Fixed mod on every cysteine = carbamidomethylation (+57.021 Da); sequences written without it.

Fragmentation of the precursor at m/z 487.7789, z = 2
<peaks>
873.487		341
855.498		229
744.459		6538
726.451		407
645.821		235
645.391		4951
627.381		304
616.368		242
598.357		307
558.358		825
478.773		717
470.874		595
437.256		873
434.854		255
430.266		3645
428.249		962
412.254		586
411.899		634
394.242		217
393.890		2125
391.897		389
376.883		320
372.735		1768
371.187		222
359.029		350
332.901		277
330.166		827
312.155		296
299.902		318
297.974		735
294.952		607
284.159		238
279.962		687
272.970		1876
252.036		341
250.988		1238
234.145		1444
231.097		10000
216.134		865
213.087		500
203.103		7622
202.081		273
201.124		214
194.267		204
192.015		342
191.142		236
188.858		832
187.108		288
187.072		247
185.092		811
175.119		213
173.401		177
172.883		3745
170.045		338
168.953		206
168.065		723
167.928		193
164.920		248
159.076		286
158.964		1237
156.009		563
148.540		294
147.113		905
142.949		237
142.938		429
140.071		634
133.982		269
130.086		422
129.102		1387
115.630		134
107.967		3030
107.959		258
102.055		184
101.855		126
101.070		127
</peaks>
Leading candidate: TEVSKPVSK (confidence 99%)
Molecular formula: C42H75N11O15 | Error: -1.2 ppm | Intensity explained: 62% | Bonds covered: 7 of 8 | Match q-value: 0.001 | Protein: Replication timing regulatory factor 1 S homeolog (rif1.S, I6N3H5)
Fragment matches: 102.055: Imm-E, 129.102: y1-H2O, 130.086: y1-NH3, 147.113: y1, 187.108: internal VS, 203.103: a2, 213.087: b2-H2O, 216.134: y2-H2O, 231.097: b2, 234.145: y2, 284.159: internal PVS, 312.155: b3-H2O, 330.166: b3, 372.735: y7 2+, 412.254: y4-H2O, 428.249: y8-H2O 2+, 430.266: y4, 437.256: y8 2+, 478.773: precursor-H2O 2+, 558.358: y5, 627.381: y6-H2O, 645.391: y6, 726.451: y7-H2O, 744.459: y7, 855.498: y8-H2O

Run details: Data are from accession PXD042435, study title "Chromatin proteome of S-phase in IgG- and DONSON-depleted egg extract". Biological source: Xenopus laevis. Conditions of this sample: material: egg extract replicating chromatin; fraction: band 03. Proteins were subjected to digestion with trypsin. Recorded on Orbitrap Fusion Lumos.